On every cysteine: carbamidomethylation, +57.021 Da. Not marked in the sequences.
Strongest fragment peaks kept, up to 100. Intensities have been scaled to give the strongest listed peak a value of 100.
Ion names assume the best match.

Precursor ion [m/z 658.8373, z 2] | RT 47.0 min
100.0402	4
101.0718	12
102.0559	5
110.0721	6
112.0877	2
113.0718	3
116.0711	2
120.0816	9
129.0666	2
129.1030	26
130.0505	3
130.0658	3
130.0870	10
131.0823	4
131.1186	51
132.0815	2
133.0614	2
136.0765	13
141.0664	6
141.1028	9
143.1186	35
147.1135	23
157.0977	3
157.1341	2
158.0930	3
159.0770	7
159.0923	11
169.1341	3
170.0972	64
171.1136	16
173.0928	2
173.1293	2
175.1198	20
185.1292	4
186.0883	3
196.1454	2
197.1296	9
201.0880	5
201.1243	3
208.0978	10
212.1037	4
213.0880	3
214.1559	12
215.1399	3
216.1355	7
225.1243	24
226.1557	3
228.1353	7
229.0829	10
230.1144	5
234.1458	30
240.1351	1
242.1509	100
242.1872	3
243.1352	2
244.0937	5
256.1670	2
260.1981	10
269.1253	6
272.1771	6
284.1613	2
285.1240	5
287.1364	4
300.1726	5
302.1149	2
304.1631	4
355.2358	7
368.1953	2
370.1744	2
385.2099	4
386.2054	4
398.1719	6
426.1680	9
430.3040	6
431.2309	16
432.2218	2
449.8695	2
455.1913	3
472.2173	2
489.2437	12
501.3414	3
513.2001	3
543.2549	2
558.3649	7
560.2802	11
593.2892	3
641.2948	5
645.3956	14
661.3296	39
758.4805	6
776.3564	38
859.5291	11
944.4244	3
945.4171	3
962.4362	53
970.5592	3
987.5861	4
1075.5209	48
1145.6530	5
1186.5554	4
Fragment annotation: {"y1+": 175.1198, "y2+": 304.1631, "y3+": 432.2218, "y4+": 489.2437, "y5+": 560.2802, "y6+": 661.3296, "y7+": 776.3564, "y8+": 962.4362, "y9+": 1075.5209, "b2+": 242.1509, "b3+": 355.2358, "y1-NH3+": 158.0930, "y2-NH3+": 287.1364, "y4-NH3+": 472.2173, "y5-NH3+": 543.2549, "y8-H2O+": 944.4244, "y8-NH3+": 945.4171, "y10-NH3+": 1186.5554, "y10-H2O++": 593.2892, "b2-NH3+": 225.1243, "a2+": 214.1559, "int(AG)": 129.0666, "int(TA)": 173.0928, "int(GQ)": 186.0883, "int(TAG-H2O)": 212.1037, "int(TAG)": 230.1144, "int(IW-CO)": 272.1771, "int(IW)": 300.1726, "int(WD)": 302.1149, "Imm-Q": 101.0718, "Imm-E": 102.0559, "Imm-R-NH3": 112.0877, "Imm-W": 159.0923}
Peptide candidates: {"LQIWDTAGQER": 0.85, "LQLWDTAGQER": 0.10}
Chemical formula: C57H89N17O19; Theoretical neutral mass: 1315.6521 Da; Error: +6.1 ppm; Backbone bonds with an ion: 9 of 10; Neutral mass: 1315.660 Da

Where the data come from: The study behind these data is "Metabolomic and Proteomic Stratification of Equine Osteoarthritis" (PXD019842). Sample: Equus caballus. The digest was prepared with trypsin. Spectra were acquired on Q Exactive.